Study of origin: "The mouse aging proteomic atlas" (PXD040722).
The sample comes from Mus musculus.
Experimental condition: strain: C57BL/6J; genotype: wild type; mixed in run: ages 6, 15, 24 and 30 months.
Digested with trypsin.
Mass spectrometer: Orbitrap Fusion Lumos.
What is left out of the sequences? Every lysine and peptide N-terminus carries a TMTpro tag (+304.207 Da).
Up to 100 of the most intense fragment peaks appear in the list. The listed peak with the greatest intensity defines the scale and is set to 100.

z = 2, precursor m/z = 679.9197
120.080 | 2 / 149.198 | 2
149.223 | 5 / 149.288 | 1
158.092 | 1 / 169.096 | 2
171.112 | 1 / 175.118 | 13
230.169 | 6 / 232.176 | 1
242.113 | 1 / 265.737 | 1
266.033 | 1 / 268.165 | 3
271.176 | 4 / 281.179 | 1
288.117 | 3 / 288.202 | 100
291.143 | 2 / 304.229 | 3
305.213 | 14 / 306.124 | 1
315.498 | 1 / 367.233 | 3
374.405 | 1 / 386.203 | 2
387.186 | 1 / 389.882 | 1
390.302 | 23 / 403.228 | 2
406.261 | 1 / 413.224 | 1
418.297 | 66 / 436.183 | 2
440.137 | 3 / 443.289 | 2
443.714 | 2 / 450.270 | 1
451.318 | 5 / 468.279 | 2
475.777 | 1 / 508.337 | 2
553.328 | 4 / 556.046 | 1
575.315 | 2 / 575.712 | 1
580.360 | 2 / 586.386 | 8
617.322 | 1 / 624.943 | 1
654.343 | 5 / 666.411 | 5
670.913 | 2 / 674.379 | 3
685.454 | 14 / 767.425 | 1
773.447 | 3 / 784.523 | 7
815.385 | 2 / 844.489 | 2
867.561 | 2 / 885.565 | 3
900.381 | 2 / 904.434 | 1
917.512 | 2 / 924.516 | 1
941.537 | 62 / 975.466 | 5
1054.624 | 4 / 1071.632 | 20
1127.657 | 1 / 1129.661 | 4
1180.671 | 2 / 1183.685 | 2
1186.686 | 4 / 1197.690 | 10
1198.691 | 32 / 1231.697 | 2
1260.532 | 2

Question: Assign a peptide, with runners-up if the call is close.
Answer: LPAVVTADLR [very strong, 99%]

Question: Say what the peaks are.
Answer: 158.092 is y_1-NH3, 169.096 is internal PA, 171.112 is internal AV, 175.118 is y_1, 268.165 is internal PAV, 271.176 is y_2-NH3, 288.117 is internal TAD, 288.202 is y_2, 305.213 is tag ion, 367.233 is internal PAVV, 386.203 is y_3-NH3, 387.186 is internal VTAD, 390.302 is a_1, 403.228 is y_3, 418.297 is b_1, 468.279 is internal PAVVT, 575.315 is y_5, 586.386 is b_3, 670.913 is p-H2O^2, 674.379 is y_6, 685.454 is b_4, 773.447 is y_7, 784.523 is b_5, 844.489 is y_8, 867.561 is b_6-H2O, 885.565 is b_6, 924.516 is y_9-NH3, 941.537 is y_9, 1071.632 is b_8